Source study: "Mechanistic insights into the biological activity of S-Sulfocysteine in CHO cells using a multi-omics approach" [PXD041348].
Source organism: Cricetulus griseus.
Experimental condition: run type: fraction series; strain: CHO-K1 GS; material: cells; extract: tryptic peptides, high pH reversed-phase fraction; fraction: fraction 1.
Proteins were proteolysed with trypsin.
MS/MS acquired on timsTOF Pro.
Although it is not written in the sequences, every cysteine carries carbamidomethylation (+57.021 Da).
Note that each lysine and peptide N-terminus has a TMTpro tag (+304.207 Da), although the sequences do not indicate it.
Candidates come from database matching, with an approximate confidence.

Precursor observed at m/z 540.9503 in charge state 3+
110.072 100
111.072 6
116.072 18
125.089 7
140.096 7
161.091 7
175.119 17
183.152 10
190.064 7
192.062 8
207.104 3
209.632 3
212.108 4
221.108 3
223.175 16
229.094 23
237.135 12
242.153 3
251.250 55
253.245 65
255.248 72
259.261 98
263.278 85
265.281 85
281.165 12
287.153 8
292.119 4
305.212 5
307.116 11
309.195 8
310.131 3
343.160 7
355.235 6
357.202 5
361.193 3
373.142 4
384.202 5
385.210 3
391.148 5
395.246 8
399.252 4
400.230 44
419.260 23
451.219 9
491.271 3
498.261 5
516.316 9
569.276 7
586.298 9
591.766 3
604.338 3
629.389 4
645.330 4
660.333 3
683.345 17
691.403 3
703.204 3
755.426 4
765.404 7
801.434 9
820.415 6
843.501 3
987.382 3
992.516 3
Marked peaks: 175.119 [y1] | 400.230 [y3] | 586.298 [y5] | 683.345 [y6] | 820.415 [y7] | 419.260 [b1] | 516.316 [b2] | 629.389 [b3] | 801.434 [b5] | 569.276 [y5-NH3] | 110.072 [immonium H] | 305.212 [tag ion]
Candidate: NPIGDHPADPQR - high
PTMs: only the fixed ones; Molecular formula: C63[13C]7H110N20[15N]2O22; Monoisotopic mass: 1619.8341 Da; Share of listed intensity explained: 25%; Bonds covered: 8 of 11; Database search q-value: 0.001; Peptide ends: one end was not made by the enzyme